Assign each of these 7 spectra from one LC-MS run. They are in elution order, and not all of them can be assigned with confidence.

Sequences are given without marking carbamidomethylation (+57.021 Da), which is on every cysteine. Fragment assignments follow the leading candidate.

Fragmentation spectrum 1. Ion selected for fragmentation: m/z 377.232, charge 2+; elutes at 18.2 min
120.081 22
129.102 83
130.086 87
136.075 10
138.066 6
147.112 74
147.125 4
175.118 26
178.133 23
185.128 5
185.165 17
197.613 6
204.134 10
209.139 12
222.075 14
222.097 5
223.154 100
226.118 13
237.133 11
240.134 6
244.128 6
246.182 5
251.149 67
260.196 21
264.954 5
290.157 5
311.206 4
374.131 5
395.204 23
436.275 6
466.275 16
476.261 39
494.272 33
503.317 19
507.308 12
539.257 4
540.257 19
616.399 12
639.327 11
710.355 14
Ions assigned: 147.112 y1; 260.196 y2; 503.317 y5; 616.399 y6; 251.149 b2; 395.204 b4; 494.272 b5; 129.102 y1-H2O; 130.086 y1-NH3; 290.157 b3-H2O; 476.261 b5-H2O; 223.154 a2; 466.275 a5; 226.118 int(GSV-H2O); 244.128 int(GSV)
Best match: HIGSVIK (98%)

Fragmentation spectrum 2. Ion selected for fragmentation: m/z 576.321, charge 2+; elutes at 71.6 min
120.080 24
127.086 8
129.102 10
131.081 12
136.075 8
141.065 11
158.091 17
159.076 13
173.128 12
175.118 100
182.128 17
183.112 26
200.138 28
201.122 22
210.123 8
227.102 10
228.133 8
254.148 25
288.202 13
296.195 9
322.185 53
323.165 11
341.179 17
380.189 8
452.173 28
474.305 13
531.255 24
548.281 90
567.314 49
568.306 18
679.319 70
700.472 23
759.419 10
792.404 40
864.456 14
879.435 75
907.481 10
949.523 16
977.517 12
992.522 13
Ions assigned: 175.118 y1; 288.202 y2; 474.305 y4; 700.472 y6; 228.133 b2; 452.173 b4; 977.517 b9; 158.091 y1-NH3; 907.481 y8-NH3; 210.123 b2-H2O; 200.138 a2; 949.523 a9; 567.314 precursor-H2O^2
Best match: QVSDLISVLR, carrying a sodium ion in place of a proton (+21.982 Da) at an undetermined site (90%)

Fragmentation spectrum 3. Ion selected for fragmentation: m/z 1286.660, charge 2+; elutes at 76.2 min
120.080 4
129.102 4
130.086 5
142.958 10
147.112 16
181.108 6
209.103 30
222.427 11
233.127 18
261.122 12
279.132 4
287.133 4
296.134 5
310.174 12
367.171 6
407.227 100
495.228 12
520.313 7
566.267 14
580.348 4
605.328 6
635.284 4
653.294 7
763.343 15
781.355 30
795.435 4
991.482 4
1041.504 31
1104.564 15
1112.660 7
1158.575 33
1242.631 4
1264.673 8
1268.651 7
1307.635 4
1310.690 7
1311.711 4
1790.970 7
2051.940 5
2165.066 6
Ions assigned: 147.112 y1; 310.174 y2; 407.227 y3; 520.313 y4; 795.435 y6; 1790.970 y15; 209.103 b2; 296.134 b3; 367.171 b4; 495.228 b5; 566.267 b6; 653.294 b7; 781.355 b8; 991.482 b10; 1104.564 b11; 2165.066 b20; 129.102 y1-H2O; 130.086 y1-NH3; 635.284 b7-H2O; 763.343 b8-H2O; 181.108 a2; 233.127 int(PY-CO); 261.122 int(PY); 287.133 int(SAQ); 120.080 immonium F
Best match: HASAQASQPLLQQSTLDQFIPYK at M+1 (99%)

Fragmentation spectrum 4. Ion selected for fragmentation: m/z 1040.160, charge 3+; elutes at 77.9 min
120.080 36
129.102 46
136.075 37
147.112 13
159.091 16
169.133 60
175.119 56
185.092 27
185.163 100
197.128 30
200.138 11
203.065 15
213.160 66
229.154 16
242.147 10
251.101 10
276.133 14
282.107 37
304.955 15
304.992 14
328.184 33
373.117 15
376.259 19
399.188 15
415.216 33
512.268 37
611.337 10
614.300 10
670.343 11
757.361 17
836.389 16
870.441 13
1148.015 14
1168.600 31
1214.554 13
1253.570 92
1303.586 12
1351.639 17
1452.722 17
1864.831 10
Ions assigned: 175.119 y1; 757.361 y6; 870.441 y7; 1168.600 y10; 1452.722 y12; 1864.831 y15; 1253.570 y21^2; 1351.639 y23^2; 213.160 b2; 328.184 b3; 415.216 b4; 512.268 b5; 611.337 b6; 185.163 a2; 169.133 int(PV-CO); 185.092 int(SP); 197.128 int(PV); 203.065 int(DS); 373.117 int(PDC); 399.188 int(DSPV); 120.080 immonium F; 136.075 immonium Y
Best match: VLDSPVPDCLGVHCDFHQGLLSFYNAR at M+2 (90%)

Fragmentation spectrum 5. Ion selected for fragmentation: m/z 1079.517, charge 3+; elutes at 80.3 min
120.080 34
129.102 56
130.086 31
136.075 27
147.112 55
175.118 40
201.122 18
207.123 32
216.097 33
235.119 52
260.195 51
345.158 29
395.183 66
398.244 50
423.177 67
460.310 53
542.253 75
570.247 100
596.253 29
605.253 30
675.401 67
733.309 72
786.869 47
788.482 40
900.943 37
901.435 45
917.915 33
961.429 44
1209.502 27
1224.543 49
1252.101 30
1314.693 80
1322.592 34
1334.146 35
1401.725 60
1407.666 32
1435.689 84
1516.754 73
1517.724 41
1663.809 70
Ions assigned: 147.112 y1; 260.195 y2; 460.310 y4; 675.401 y6; 788.482 y7; 1314.693 y12; 1401.725 y13; 1516.754 y14; 1663.809 y15; 900.943 y16^2; 423.177 b4; 570.247 b5; 733.309 b6; 1209.502 b11; 605.253 b11^2; 1322.592 b12; 1435.689 b13; 786.869 b14^2; 917.915 b16^2; 961.429 b17^2; 1224.543 b22^2; 129.102 y1-H2O; 130.086 y1-NH3; 596.253 b11-H2O^2; 395.183 a4; 542.253 a5; 201.122 int(IS); 207.123 int(PH-CO); 216.097 int(SQ); 235.119 int(PH); 120.080 immonium F; 136.075 immonium Y
Best match: MGPHFYGFGSQLLHFDSPENADISQSLLK at M+1 (99%)

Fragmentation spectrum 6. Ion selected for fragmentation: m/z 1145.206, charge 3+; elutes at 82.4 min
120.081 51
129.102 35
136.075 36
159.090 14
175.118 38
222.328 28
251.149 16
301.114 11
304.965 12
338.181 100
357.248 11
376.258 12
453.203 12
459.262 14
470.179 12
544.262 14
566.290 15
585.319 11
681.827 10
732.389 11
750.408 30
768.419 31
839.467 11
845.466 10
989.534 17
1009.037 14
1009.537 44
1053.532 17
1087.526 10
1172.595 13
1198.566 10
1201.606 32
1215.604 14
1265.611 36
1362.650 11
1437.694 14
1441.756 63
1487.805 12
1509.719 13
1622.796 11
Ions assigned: 175.118 y1; 338.181 y2; 453.203 y3; 566.290 y4; 750.408 y6; 1053.532 y9; 1265.611 y11; 251.149 b2; 1087.526 b9; 544.262 b9^2; 1362.650 b11; 681.827 b11^2; 1509.719 b12; 1622.796 b13; 989.534 y9-CH4SO; 1201.606 y11-CH4SO; 1198.566 b10-NH3; 301.114 int(GEN); 120.081 immonium F; 136.075 immonium Y
Best match: HILANFNNYQFFIGENMNPDGM(ox)VALLDYR at M+1 (85%)

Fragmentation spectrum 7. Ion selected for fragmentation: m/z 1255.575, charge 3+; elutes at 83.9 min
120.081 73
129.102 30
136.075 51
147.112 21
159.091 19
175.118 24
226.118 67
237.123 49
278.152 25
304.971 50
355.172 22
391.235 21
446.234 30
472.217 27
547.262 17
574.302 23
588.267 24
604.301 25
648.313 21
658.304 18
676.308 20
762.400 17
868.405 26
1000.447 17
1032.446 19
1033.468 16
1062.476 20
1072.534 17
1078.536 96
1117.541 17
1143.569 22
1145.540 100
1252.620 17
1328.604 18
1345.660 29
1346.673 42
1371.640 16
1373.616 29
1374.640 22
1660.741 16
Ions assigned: 147.112 y1; 278.152 y2; 391.235 y3; 1072.534 y9; 1143.569 y10; 1345.660 y12; 676.308 b6; 129.102 y1-H2O; 446.234 y8-H2O^2; 1062.476 y19-H2O^2; 472.217 b5-H2O; 658.304 b6-H2O; 237.123 a2; 648.313 a6; 226.118 int(GPA); 355.172 int(PAW); 120.081 immonium F; 136.075 immonium Y; 159.091 immonium W; 1346.673 y12 isotope
Best match: TYGPAWIAYGHSFAVESEHDQAMAAYFTAAQLMK at M+2 (50%); alternatively TYGPAWIAYGHSFAVESEHDQ(deam)AMAAYFTAAQLMK at M+1 (10%)

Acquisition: Species: Mus musculus. Conditions of this sample: material: male germ cells; fraction: fraction 4. Peptides were generated by digestion with trypsin. Acquisition: HCD on Q Exactive HF.